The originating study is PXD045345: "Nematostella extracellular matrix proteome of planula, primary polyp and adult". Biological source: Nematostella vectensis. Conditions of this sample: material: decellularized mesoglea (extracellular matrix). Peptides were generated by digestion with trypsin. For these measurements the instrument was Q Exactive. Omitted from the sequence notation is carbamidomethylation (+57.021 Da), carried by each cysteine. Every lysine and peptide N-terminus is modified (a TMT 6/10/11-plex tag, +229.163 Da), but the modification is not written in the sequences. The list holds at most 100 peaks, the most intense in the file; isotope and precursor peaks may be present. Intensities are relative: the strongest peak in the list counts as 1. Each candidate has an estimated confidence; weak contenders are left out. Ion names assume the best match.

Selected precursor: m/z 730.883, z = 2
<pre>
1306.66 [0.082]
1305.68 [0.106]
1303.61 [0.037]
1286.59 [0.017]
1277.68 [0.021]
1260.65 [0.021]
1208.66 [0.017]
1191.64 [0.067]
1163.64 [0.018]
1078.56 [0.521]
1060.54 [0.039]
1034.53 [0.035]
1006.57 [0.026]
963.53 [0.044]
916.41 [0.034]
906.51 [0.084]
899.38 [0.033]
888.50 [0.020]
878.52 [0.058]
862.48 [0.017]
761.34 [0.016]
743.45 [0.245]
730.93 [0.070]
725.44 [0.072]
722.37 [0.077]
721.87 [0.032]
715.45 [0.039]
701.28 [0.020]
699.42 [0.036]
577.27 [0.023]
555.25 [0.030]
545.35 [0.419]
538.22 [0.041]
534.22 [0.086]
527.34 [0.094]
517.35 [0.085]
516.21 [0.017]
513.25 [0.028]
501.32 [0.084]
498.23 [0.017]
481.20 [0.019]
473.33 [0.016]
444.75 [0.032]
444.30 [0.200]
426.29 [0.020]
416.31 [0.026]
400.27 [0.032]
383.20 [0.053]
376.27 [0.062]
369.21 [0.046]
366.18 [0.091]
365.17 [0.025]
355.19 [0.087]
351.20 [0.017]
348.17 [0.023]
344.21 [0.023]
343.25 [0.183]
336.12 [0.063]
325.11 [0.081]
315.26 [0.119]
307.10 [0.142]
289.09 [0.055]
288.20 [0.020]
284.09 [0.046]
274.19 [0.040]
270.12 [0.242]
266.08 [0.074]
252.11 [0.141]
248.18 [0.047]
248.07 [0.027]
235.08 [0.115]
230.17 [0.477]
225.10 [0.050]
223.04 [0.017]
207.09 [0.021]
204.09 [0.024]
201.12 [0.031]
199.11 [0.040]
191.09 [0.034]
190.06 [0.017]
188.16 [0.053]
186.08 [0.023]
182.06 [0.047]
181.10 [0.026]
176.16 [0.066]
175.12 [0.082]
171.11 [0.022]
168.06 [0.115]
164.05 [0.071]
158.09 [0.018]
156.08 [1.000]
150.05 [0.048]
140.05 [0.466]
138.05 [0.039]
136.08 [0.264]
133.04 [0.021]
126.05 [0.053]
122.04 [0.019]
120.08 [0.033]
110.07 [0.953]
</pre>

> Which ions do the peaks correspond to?
110.07 [immonium H]; 136.08 [immonium Y]; 156.08 [y1]; 171.11 [TP-CO internal]; 181.10 [TP-H2O internal]; 199.11 [TP internal]; 230.17 [cleaved tag]; 252.11 [y2-H2O]; 270.12 [y2]; 315.26 [a1]; 336.12 [YGD internal]; 343.25 [b1]; 366.18 [y3-NH3]; 383.20 [y3]; 416.31 [a2]; 426.29 [b2-H2O]; 444.30 [b2]; 481.20 [y4-NH3]; 498.23 [y4]; 517.35 [a3]; 527.34 [b3-H2O]; 534.22 [PTYGD internal]; 538.22 [y5-NH3]; 545.35 [b3]; 555.25 [y5]; 701.28 [y6-NH3]; 715.45 [a5]; 721.87 [precursor-H2O++]; 722.37 [precursor-NH3++]; 725.44 [b5-H2O]; 743.45 [b5]; 878.52 [a6]; 888.50 [b6-H2O]; 899.38 [y8-NH3]; 906.51 [b6]; 916.41 [y8]; 963.53 [b7]; 1060.54 [b8-H2O]; 1078.56 [b8]; 1163.64 [a9]; 1191.64 [b9]; 1277.68 [a10]; 1305.68 [b10]

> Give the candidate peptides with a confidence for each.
{"LTTPTYGDLNH": "almost certain"}

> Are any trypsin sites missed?
It has none.

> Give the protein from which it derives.
Tubulin beta chain (NEMVEDRAFT_v1g245773, A7SJX9), residues 217 to 227 (shared; other genes: 7).